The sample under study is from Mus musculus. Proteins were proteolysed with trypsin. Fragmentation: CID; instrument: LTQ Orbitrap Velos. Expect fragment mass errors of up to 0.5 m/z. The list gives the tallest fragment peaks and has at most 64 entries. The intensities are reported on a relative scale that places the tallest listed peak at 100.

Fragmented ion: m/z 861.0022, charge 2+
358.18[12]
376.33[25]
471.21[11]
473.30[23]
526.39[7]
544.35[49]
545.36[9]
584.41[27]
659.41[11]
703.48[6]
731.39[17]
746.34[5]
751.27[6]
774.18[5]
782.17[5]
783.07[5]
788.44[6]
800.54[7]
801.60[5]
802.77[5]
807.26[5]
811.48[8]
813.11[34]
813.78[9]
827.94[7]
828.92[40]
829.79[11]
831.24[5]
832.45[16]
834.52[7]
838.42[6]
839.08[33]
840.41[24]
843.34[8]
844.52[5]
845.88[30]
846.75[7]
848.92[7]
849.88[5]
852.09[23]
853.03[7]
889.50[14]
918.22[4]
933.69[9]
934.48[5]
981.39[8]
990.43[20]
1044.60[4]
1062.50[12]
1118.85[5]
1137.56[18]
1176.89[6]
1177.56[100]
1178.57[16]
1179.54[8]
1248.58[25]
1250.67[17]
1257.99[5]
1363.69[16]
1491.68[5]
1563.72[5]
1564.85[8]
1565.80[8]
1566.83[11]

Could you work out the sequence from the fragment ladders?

Neutral mass 1719.990 Da (precursor m/z 861.0022, 2+).

The y-ion series, read from the C-terminus, with a start of 19.018 (water plus a proton):
y1 376.33: +357.31 = K(+229.16)
y2 473.30: +96.97 = P
y3 544.35: +71.05 = A
y4 659.41: +115.06 = D
y5 788.44: +129.03 = E
y6 889.50: +101.06 = T
y7 990.43: +100.93 = T
y8 1137.56: +147.13 = F
y9 1250.67: +113.11 = L/I
y10 1363.69: +113.02 = L/I
Subtract the last y ion from the whole peptide (MH+): 357.31 = Q with the terminal +229.16

b series read N-terminus first; origin at a proton (1.007):
b1 358.18: +357.17 = Q with the terminal +229.16
b2 471.21: +113.03 = L/I
b3 584.41: +113.20 = L/I
b4 731.39: +146.98 = F
b5 832.45: +101.06 = T
b7 1062.50: +230.05 = possibly D + D, or E + T, or M + V
b8 1177.56: +115.06 = D
b9 1248.58: +71.02 = A
Taking water and the last b ion from MH+ leaves 454.41 = possibly K(+229.16) + P

The matching sequence is (tmt)-QLLFTTEDAPK(tmt), which has a calculated mass of 1719.981 Da. The mass differences alone cannot distinguish L from I.

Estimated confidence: 0.99
Explained peaks: {"b1": 358.18, "y1": 376.33, "b2": 471.21, "y2": 473.30, "y3-H2O": 526.39, "y3": 544.35, "y3 isotope": 545.36, "b3": 584.41, "y4": 659.41, "a4": 703.48, "b4": 731.39, "y5": 788.44, "b5": 832.45, "precursor-H2O 2+": 852.09, "y6": 889.50, "y7": 990.43, "b7-H2O": 1044.60, "b7": 1062.50, "y8": 1137.56, "b8": 1177.56, "b8 isotope": 1178.57, "b9": 1248.58, "y9": 1250.67, "y10": 1363.69}